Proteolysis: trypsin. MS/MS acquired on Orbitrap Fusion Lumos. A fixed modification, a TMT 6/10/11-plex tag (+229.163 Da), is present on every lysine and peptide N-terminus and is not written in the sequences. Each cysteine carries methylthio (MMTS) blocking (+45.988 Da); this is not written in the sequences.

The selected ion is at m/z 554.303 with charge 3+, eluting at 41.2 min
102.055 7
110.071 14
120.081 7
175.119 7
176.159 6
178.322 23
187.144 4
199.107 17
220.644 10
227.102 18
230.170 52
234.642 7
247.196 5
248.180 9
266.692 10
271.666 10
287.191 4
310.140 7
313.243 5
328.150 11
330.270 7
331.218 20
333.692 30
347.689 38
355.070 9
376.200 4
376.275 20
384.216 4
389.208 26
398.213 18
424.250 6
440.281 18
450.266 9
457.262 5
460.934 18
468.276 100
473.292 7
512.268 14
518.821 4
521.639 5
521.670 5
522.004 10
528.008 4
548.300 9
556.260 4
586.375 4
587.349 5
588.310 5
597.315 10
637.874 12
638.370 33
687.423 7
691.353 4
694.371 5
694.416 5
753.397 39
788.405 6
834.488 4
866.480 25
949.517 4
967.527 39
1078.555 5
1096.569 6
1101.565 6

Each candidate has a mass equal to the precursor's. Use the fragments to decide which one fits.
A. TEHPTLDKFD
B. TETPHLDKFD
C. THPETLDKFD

Candidate C. Counting the matched b and y ions gives 10 for A, 6 for B and 13 for C.

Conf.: 0.99
Fragment assignments: b2 (468.276), tag ion (230.170), y4 (753.397), y6 (967.527), b4++ (347.689), y3 (638.370), b5-H2O++ (389.208), y5 (866.480), b1 (331.218), internal PE (227.102), b5++ (398.213), a2 (440.281), internal PE-CO (199.107), b7++ (512.268), H immonium (110.071), internal PET (328.150), y8++ (597.315), b2-H2O (450.266), precursor-H2O+++ (548.300), E immonium (102.055), internal PET-H2O (310.140), internal TLDK (687.423), F immonium (120.081), b2++ (234.642), internal DK (473.292), y7 (1096.569), y8-H2O++ (588.310), y7-H2O (1078.555), b4 (694.371), y6-H2O (949.517), internal PETLD (556.260), internal LDK (586.375)